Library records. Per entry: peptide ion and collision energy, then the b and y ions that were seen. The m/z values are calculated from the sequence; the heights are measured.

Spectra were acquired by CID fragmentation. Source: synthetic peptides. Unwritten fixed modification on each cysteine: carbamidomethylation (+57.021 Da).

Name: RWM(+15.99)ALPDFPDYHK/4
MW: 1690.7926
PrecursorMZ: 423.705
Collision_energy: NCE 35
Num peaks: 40
147.113 1 y1+
149.750 1 y3+++
172.097 1 b2++
188.092 1 y4+++
220.443 1 y5+++
224.121 1 y3++
245.615 3 b3++
269.466 1 y6+++
281.134 6 b4++
284.172 1 y2+
330.161 1 y5++
337.676 28 b5++
340.159 7 y8+++
343.188 1 b2+
386.202 1 b6++
401.533 1 y10+++
403.695 1 y6++
443.716 1 b7++
447.235 1 y3+
450.545 1 y11+++
461.209 1 y7++
490.223 2 b3+
509.735 100 y8++
512.571 1 y12+++
517.250 1 b8++
561.260 28 b4+
562.262 9 y4+
565.776 1 b9++
566.277 1 y9++
601.796 3 y10++
623.290 1 b10++
659.315 1 y5+
674.344 2 b5+
675.313 1 y11++
768.353 1 y12++
771.397 1 b6+
773.351 1 b12++
806.383 1 y6+
921.410 1 y7+
1033.492 1 b8+

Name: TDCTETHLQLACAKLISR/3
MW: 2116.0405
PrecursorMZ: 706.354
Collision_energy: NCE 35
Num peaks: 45
217.082 3 b2+
262.151 5 y2+
308.711 1 y5++
344.229 3 y6++
375.235 8 y3+
377.113 7 b3+
424.245 12 y7++
459.763 13 y8++
478.160 3 b4+
488.319 29 y4+
516.305 13 y9++
543.730 6 b9++
580.334 15 y10++
600.272 12 b10++
607.203 7 b5+
616.414 19 y5+
635.790 12 b11++
636.876 32 y11++
687.451 23 y6+
708.250 1 b6+
715.806 2 b12++
751.324 4 b13++
755.930 69 y13++
815.372 5 b14++
820.451 56 y14++
845.309 7 b7+
847.482 33 y7+
870.975 100 y15++
871.914 31 b15++
918.519 19 y8+
928.456 5 b16++
950.990 100 y16++
958.393 8 b8+
971.972 4 b17++
1008.504 9 y17++
1031.603 12 y9+
1086.452 6 b9+
1159.662 9 y10+
1199.536 6 b10+
1270.573 6 b11+
1272.746 5 y11+
1430.604 1 b12+
1501.641 2 b13+
1510.852 1 y13+
1639.895 1 y14+

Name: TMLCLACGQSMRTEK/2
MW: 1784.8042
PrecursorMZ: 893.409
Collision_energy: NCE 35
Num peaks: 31
276.155 2 y2+
346.180 10 b3+
377.203 9 y3+
440.221 2 y7++
506.210 10 b4+
533.304 23 y4+
584.266 4 y10++
619.294 12 b5+
664.345 24 y5+
690.331 29 b6+
705.311 9 b12++
720.823 41 y12++
751.377 53 y6+
755.835 15 b13++
777.365 100 y13++
842.885 16 y14++
850.362 34 b7+
879.435 21 y7+
907.383 1 b8+
936.457 56 y8+
1035.442 11 b9+
1096.487 87 y9+
1122.474 5 b10+
1167.525 97 y10+
1253.515 8 b11+
1280.609 36 y11+
1409.616 25 b12+
1440.639 24 y12+
1510.663 5 b13+
1553.723 5 y13+
1639.706 12 b14+

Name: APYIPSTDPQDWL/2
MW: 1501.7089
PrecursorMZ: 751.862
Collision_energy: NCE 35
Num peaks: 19
318.181 11 y2+
332.160 10 b3+
433.208 3 y3+
445.245 65 b4+
542.297 4 b5+
561.267 2 y4+
629.329 14 b6+
658.320 25 y5+
730.377 18 b7+
773.346 10 y6+
845.404 29 b8+
874.394 5 y7+
942.457 1 b9+
961.426 4 y8+
1058.479 100 y9+
1070.515 11 b10+
1171.563 5 y10+
1185.542 71 b11+
1371.622 2 b12+

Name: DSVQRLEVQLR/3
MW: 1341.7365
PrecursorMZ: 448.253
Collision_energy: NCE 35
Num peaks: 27
175.119 11 y1+
203.066 13 b2+
208.634 1 y3++
258.169 8 y4++
288.203 7 y2+
293.651 4 b5++
302.135 6 b3+
322.690 1 y5++
350.193 7 b6++
379.232 3 y6++
414.714 32 b7++
416.262 23 y3+
457.283 27 y7++
464.248 7 b8++
515.330 41 y4+
521.312 81 y8++
528.278 4 b9++
570.846 100 y9++
584.820 1 b10++
586.294 4 b5+
614.362 2 y10++
644.373 17 y5+
699.378 2 b6+
757.457 3 y6+
828.421 3 b7+
927.489 1 b8+
1055.548 1 b9+

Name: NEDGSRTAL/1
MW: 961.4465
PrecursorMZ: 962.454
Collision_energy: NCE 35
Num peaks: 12
304.187 1 y3+
359.120 1 b3+
416.141 1 b4+
460.288 1 y4+
503.173 1 b5+
547.320 1 y5+
604.341 100 y6+
659.274 7 b6+
719.368 22 y7+
760.322 3 b7+
831.359 7 b8+
848.411 1 y8+

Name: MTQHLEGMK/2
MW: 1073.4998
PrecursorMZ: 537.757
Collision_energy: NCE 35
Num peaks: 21
232.612 2 y4++
233.095 15 b2+
278.153 7 y2+
289.154 1 y5++
306.152 1 b5++
335.175 42 y3+
357.684 6 y6++
361.154 10 b3+
399.184 4 b7++
421.713 17 y7++
464.217 41 y4+
472.237 88 y8++
498.213 27 b4+
577.301 38 y5+
611.297 25 b5+
714.360 100 y6+
740.340 39 b6+
797.361 14 b7+
842.419 54 y7+
928.402 50 b8+
943.467 28 y8+

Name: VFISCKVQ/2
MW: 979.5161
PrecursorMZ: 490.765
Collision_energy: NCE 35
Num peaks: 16
147.076 3 y1+
246.145 1 y2+
247.144 61 b2+
360.228 23 b3+
367.697 27 y6++
374.240 4 y3+
417.731 9 b7++
441.231 8 y7++
447.260 7 b4+
534.270 18 y4+
607.291 2 b5+
621.302 68 y5+
734.387 100 y6+
735.386 39 b6+
834.454 26 b7+
881.455 2 y7+

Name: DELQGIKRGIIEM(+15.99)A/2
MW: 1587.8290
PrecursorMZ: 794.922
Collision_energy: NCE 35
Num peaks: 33
237.090 3 y2+
245.077 9 b2+
358.161 8 b3+
366.133 5 y3+
403.215 1 y7++
467.263 1 y8++
479.217 8 y4+
486.219 4 b4+
499.275 1 b9++
543.241 11 b5+
552.316 6 y10++
555.817 4 b10++
592.301 3 y5+
612.359 13 b11++
616.345 9 y11++
649.323 4 y6+
656.325 8 b6+
672.887 68 y12++
676.880 42 b12++
737.408 100 y13++
750.398 20 b13++
784.420 1 b7+
805.424 17 y7+
933.519 31 y8+
940.521 18 b8+
997.543 4 b9+
1046.603 6 y9+
1103.624 33 y10+
1110.627 38 b10+
1223.711 41 b11+
1231.683 8 y11+
1344.767 1 y12+
1352.753 10 b12+